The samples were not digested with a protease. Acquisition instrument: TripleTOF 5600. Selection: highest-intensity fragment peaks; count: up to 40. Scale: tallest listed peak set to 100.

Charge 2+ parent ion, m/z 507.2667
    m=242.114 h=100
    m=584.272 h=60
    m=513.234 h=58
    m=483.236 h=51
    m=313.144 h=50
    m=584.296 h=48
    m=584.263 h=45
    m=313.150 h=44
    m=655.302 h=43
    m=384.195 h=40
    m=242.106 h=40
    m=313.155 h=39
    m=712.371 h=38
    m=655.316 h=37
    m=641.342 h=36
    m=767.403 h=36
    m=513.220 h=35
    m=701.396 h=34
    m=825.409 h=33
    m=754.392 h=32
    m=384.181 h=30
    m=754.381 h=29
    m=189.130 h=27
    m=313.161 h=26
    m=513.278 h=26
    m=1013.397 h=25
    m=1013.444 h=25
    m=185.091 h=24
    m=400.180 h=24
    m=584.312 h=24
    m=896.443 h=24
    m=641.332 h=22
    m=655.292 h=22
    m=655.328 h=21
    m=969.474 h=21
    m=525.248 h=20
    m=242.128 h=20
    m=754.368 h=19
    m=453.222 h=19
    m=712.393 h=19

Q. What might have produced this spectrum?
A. {"[+42.0106]-AAGAAEAAVAAV": "99%"}

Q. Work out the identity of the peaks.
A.
b2	185.091
b3	242.114
b4	313.150
b5	384.181
b6	513.234
b7	584.263
b8	655.302
b9	754.368
b10	825.409
b11	896.443

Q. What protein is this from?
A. Glutaredoxin-3 (GLRX3, O76003), residues 2 to 13.

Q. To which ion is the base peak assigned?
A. The peak at m/z 242.114 belongs to b3, i.e. the first 3 residues (AAG), charge 1+.

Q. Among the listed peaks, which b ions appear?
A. b2, b3, b4, b5, b6, b7, b8, b9, b10 and b11.

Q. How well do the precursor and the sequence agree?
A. Computed m/z 507.2667, giving -0.1 ppm error.